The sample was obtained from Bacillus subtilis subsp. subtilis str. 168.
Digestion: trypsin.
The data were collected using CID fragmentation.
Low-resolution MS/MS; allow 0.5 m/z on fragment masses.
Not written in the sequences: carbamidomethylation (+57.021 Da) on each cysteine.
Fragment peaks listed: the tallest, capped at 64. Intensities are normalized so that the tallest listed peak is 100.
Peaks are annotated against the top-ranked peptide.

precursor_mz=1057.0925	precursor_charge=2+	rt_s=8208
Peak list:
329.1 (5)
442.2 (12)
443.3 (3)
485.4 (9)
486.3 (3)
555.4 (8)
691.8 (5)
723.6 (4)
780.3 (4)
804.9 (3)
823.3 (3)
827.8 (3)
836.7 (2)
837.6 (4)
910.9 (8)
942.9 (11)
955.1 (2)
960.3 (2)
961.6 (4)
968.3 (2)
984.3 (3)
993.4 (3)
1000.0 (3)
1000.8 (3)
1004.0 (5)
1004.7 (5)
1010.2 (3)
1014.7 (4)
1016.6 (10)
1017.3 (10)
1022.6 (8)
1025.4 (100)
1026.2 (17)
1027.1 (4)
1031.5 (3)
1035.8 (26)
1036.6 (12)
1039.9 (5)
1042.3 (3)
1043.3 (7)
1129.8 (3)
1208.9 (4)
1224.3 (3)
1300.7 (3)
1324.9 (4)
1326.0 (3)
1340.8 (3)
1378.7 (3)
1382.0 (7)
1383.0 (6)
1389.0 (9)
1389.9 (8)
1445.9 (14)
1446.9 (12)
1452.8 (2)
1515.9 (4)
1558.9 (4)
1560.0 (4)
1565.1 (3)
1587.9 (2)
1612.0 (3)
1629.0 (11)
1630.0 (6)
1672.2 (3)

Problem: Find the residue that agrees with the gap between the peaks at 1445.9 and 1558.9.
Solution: The spacing of 113.0 matches leucine or isoleucine (L/I), whose residue mass is 113.1.

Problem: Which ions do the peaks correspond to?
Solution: y4+ = 485.4 | y11+ = 1389.0 | y12+ +G = 1445.9 | y12++ = 723.6 | y13+ +L = 1558.9 | y14+ +L = 1672.2 | y14++ = 836.7 | y16++ +VL = 942.9 | b3+ +[Carbamyl]-ADV = 329.1 | b4+ +L = 442.2 | b5+ +L = 555.4 | b13+ = 1515.9 | b14+ +L = 1629.0 | b14-NH3+ = 1612.0 | a12+ = 1340.8 | b4+ iso1 = 443.3 | y4+ iso1 = 486.3 | y11+ iso1 = 1389.9 | y12+ iso1 = 1446.9 | y13+ iso1 = 1560.0 | b14+ iso1 = 1630.0

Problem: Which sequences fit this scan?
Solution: [Carbamyl]-ADVLLLGPQVRYM[Oxidation]LPQLK - probable, 90%

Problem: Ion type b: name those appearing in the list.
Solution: b3, b4, b5, b13 and b14.

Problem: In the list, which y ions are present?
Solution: y4, y11, y12, y13, y14 and y16.

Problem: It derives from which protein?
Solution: Lichenan-specific phosphotransferase enzyme IIB component (licB, P46318), residues 48 to 65.